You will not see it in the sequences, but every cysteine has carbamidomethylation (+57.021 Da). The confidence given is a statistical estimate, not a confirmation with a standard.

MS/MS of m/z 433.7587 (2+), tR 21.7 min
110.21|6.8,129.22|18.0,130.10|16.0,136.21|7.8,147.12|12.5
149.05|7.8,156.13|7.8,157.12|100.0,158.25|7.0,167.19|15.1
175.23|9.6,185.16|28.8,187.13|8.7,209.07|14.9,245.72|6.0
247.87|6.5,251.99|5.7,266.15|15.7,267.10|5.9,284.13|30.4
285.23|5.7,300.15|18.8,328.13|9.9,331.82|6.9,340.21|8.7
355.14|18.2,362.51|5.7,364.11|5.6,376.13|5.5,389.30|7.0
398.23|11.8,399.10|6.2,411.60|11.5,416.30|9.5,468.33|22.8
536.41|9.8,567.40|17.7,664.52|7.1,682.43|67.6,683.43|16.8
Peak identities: 147.12 is y1+, 284.13 is y2+, 355.14 is y3+, 468.33 is y4+, 567.40 is y5+, 682.43 is y6+, 398.23 is y7++, 185.16 is b2+, 300.15 is b3+, 129.22 is y1-H2O+, 266.15 is y2-H2O+, 664.52 is y6-H2O+, 167.19 is b2-H2O+, 157.12 is a2+, 110.21 is Imm-H, 683.43 is y6+ 13C
Putative peptide: ALDVIAHK (99%)
Mods: none
Formula: C39H67N11O11
Theoretical neutral mass: 865.5022 Da
Backbone bonds with an ion: 7 of 7
From protein: Fructose-1,6-bisphosphatase class 1 (fbp, A9W1C8)
Protein positions: 68-75
Observed mass: 865.503 Da

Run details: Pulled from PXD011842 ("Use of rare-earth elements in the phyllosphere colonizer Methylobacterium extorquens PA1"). The origin of the sample is Methylorubrum extorquens PA1. Sample conditions: strain: PA1; material: bacterial cells. The peptides result from digestion with trypsin. The mass spectrometer used was Orbitrap Fusion, with HCD as the fragmentation method. Expect fragment mass errors of up to 0.5 m/z.